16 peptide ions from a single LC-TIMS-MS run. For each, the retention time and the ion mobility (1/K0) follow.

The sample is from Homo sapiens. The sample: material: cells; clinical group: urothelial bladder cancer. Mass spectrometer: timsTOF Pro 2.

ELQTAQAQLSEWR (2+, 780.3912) RT 26.3 min; 1/K0 = 1.003
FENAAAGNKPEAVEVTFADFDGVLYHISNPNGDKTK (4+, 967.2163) RT 38.6 min; 1/K0 = 1.086
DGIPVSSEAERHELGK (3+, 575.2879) RT 14.7 min; 1/K0 = 0.810
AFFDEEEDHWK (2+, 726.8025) RT 25.6 min; 1/K0 = 0.958
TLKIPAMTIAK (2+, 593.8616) RT 26.4 min; 1/K0 = 0.935
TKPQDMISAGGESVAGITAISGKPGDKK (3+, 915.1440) RT 25.5 min; 1/K0 = 1.126
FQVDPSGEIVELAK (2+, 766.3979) RT 33.3 min; 1/K0 = 1.031
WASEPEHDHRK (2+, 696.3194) RT 5.9 min; 1/K0 = 0.927
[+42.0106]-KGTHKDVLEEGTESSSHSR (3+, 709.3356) RT 16.4 min; 1/K0 = 0.872
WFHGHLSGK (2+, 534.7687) RT 11.1 min; 1/K0 = 0.833
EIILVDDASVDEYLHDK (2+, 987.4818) RT 33.7 min; 1/K0 = 1.195
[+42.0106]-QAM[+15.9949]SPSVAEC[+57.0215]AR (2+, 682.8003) RT 18.3 min; 1/K0 = 0.907
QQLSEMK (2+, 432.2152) RT 9.1 min; 1/K0 = 0.759
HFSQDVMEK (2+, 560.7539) RT 10.6 min; 1/K0 = 0.861
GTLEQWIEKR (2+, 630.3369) RT 26.3 min; 1/K0 = 0.921
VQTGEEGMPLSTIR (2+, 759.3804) RT 24.6 min; 1/K0 = 0.969